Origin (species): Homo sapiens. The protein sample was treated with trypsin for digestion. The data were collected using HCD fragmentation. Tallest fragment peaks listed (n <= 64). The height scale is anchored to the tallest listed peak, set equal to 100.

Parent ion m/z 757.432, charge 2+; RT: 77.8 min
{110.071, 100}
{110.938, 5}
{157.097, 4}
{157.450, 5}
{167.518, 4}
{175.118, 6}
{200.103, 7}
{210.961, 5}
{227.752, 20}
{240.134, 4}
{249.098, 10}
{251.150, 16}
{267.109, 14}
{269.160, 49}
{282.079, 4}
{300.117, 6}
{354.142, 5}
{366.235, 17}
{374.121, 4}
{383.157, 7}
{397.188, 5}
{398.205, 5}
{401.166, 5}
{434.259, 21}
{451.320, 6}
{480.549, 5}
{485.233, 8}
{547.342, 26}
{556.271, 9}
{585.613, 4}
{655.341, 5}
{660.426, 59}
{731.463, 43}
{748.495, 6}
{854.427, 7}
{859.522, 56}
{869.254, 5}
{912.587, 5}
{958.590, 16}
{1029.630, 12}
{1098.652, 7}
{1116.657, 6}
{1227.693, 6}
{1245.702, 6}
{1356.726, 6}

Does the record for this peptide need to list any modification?
Yes, the peptide has a TMTpro tag on the N-terminus.

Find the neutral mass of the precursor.
Take the m/z, subtract 1.00728, multiply what remains by 2, and you get 1512.849 Da.

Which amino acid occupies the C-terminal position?
Leucine or isoleucine, L/I.

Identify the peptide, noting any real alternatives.
[+304.2071]-EILAQVASEHL
Confidence in the match: very strong

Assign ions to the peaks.
110.071 -> imm(H); 660.426 -> b3; 859.522 -> b5; 269.160 -> y2; 731.463 -> b4; 547.342 -> b2; 434.259 -> b1; 958.590 -> b6; 251.150 -> y2-18; 267.109 -> internal EH; 1029.630 -> b7; 249.098 -> internal EH-18; 556.271 -> y5; 485.233 -> y4; 200.103 -> internal AQ; 1098.652 -> b8-18; 854.427 -> y8; 1245.702 -> b9; 1227.693 -> b9-18; 1116.657 -> b8; 354.142 -> internal SEH; 398.205 -> y3; 655.341 -> y6

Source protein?
SWI/SNF-related matrix-associated actin-dependent regulator of chromatin subfamily E member 1-related (HMG20B, Q9P0W2), residues 307 to 317.

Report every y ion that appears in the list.
y2, y3, y4, y5, y6 and y8.

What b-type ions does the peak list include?
b1, b2, b3, b4, b5, b6, b7, b8 and b9.